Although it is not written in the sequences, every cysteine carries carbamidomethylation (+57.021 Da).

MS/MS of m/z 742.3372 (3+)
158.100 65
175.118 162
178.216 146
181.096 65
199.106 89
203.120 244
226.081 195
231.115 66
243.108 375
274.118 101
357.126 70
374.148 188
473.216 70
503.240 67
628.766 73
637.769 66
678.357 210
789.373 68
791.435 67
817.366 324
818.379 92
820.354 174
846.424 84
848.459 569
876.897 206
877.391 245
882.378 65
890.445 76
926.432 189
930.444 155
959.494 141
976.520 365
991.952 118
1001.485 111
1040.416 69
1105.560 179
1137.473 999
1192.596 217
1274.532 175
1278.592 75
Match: NQMVIAFFHPYCNAGGGGER, 0.90
Mods: only the fixed ones
Molecular formula: C97H141N29O28S2
Precursor mass error: -2.0 ppm
Bonds covered: 9 of 19
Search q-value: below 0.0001
Source protein: GDP-Man:Man(3)GlcNAc(2)-PP-Dol alpha-1,2-mannosyltransferase (ALG11, Q2TAA5)
Order not shown by the fragments: N1-Q2, A6-F8, Y11-G17, G18-E19
Fragment annotation:
158.100 65 none
175.118 162 y(1)+
178.216 146 none
181.096 65 y(3)++
199.106 89 none
203.120 244 int(MV-CO)
226.081 195 b(2)-NH3+
231.115 66 int(MV)
243.108 375 b(2)+
274.118 101 none
357.126 70 b(3)-NH3+
374.148 188 b(3)+
473.216 70 b(4)+
503.240 67 int(AFFH)
628.766 73 y(12)-H2O++
637.769 66 y(12)++
678.357 210 none
789.373 68 none
791.435 67 none
817.366 324 none
818.379 92 none
820.354 174 y(15)++
846.424 84 none
848.459 569 none
876.897 206 y(16)++
877.391 245 y(16)++ isotope
882.378 65 none
890.445 76 none
926.432 189 y(17)++
930.444 155 none
959.494 141 none
976.520 365 none
991.952 118 y(18)++
1001.485 111 none
1040.416 69 y(10)+
1105.560 179 none
1137.473 999 y(11)+
1192.596 217 none
1274.532 175 y(12)+
1278.592 75 none
Likely also present: GSFSEQGINEFLR, charge 2, m/z 742.36; its peaks: y(5)+ (678.357) | y(6)+ (791.435) | y(7)+ (848.459) | y(8)+ (976.520) | y(9)+ (1105.560) | y(10)+ (1192.596)

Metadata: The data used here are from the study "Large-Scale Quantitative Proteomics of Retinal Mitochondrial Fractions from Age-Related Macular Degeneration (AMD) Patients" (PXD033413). The sample was prepared from Homo sapiens. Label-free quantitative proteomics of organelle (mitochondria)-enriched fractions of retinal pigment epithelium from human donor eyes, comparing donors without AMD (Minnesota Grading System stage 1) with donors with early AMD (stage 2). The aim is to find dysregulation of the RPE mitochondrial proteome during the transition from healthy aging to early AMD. Recorded for this sample: material: retinal pigment epithelium, organelle-enriched fraction; clinical group: early AMD (Minnesota Grading System stage 2). The sample was digested using trypsin. MS/MS acquired on Orbitrap Fusion Lumos.